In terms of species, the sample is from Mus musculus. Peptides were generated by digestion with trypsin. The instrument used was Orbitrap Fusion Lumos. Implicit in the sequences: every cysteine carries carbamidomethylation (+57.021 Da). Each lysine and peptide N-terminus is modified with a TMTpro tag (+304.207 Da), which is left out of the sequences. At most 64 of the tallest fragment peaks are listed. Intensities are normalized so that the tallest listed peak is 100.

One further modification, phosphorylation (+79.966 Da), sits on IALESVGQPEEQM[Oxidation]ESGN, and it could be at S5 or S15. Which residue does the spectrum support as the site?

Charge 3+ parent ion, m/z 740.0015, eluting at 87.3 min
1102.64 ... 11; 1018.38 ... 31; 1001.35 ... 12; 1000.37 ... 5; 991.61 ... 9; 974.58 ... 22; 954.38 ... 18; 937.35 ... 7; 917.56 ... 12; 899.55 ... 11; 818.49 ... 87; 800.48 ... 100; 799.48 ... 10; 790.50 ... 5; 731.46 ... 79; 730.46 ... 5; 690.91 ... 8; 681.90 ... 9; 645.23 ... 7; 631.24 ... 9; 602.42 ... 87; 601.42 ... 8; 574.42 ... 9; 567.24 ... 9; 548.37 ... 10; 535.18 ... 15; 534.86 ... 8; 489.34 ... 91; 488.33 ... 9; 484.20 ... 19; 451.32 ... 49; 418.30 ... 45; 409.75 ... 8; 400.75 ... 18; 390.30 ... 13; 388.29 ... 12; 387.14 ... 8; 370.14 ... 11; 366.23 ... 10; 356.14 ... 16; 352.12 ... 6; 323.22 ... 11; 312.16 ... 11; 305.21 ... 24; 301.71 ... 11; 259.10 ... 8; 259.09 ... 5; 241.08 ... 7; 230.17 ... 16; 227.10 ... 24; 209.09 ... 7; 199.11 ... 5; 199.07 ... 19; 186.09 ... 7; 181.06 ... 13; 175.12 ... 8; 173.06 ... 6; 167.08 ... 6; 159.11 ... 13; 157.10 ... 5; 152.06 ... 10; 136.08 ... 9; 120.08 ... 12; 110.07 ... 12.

Agreement with b5 at 818.49, b6 at 917.56 and b7 at 974.58 is found for S15 but not for S5. The site is S15: IALESVGQPEEQM[Oxidation]ES[Phospho]GN.

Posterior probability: 98%
Assignments:
418.30	b1
489.34	b2
602.42	b3
731.46	b4
818.49	b5
917.56	b6
974.58	b7
1102.64	b8
173.06	y2-NH3
259.10	y3-H3PO4
535.18	y5-H3PO4
1018.38	y9-H3PO4
800.48	b5-H2O
899.55	b6-H2O
390.30	a1
574.42	a3
790.50	a5
157.10	VG internal
186.09	GQ internal
199.11	PE-CO internal
209.09	PE-H2O internal
227.10	PE internal
241.08	EE-H2O internal
259.09	EE internal
356.14	PEE internal
484.20	QPEE internal
631.24	PEEQM[Oxidation] internal
305.21	tag ion